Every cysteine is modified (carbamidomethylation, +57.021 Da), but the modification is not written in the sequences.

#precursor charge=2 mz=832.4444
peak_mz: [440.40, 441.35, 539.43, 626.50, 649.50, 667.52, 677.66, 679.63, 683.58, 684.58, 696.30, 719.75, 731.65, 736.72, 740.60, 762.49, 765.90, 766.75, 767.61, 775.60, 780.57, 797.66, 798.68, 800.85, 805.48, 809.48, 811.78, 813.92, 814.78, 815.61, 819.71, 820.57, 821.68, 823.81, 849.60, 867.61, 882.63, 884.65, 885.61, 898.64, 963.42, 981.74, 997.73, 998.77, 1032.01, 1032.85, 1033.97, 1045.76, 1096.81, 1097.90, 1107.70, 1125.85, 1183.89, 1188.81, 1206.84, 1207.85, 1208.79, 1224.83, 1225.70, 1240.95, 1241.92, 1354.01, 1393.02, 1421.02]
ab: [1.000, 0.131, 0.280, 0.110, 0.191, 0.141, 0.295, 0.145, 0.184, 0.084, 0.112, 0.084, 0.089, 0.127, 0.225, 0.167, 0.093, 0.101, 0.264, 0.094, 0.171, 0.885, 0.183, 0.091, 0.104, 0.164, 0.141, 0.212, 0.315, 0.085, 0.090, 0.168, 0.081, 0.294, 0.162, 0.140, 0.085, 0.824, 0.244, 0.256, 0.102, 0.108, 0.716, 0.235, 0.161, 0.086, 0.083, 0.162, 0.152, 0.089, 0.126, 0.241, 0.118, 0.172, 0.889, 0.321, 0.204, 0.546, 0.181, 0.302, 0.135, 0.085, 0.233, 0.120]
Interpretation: YFIGSVLSGGGSVPAPR (99%)
Precursor error: +0.8 ppm
Matched intensity: 71%
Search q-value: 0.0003
Neutral mass: 1662.874 Da
Residues the ladder does not order: Y1-F2, P14-A15, P16-R17
Explained peaks: 440.40 [y4], 441.35 [y4 isotope], 539.43 [y5], 626.50 [y6], 649.50 [b6-H2O], 667.52 [b6], 677.66 [y15++], 683.58 [y7], 684.58 [y7 isotope], 740.60 [y8], 780.57 [b7], 797.66 [y9], 798.68 [y9 isotope], 823.81 [precursor-H2O++], 849.60 [b8-H2O], 867.61 [b8], 884.65 [y10], 885.61 [y10 isotope], 981.74 [b10], 997.73 [y11], 998.77 [y11 isotope], 1096.81 [y12], 1097.90 [y12 isotope], 1107.70 [b12-H2O], 1125.85 [b12], 1183.89 [y13], 1206.84 [b13-H2O], 1207.85 [b13-H2O isotope], 1224.83 [b13], 1225.70 [b13 isotope], 1240.95 [y14], 1241.92 [y14 isotope], 1354.01 [y15], 1393.02 [b15]

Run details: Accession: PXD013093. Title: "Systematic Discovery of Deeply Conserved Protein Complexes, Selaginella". The sample analysed here came from Selaginella moellendorffii. Experimental condition: run type: fraction series; material: green tissue; extract: native protein extract, size exclusion chromatography; fraction: SEC fraction 30. Cleavage enzyme: trypsin. MS instrument: Orbitrap Fusion Lumos. The fragment scans are low resolution (about ±0.5 m/z).